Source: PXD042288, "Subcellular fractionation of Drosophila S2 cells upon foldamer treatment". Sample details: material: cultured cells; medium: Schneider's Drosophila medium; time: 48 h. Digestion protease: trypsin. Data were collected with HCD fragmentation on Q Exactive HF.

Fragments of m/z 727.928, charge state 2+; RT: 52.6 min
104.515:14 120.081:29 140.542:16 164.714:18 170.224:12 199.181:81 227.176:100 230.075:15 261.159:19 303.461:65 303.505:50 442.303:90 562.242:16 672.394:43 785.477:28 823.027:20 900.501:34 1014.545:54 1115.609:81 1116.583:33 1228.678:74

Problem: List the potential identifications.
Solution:
#1 ILLTNDLTEPVVK 99%

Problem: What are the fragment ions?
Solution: 227.176 = b2; 442.303 = y4; 199.181 = a2; 1228.678 = y11; 1014.545 = y9; 672.394 = y6; 900.501 = y8; 785.477 = y7; 230.075 = int. ND

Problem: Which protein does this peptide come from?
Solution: NIF3-like protein 1 (anon-35F/36A, Q9NK57), residues 50 to 62.

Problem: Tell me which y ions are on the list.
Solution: y4, y6, y7, y8, y9 and y11.

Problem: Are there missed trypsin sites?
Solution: The peptide contains none.

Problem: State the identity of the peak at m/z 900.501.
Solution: The ion y8 accounts for m/z 900.501: the last 8 residues (DLTEPVVK), charge 1+.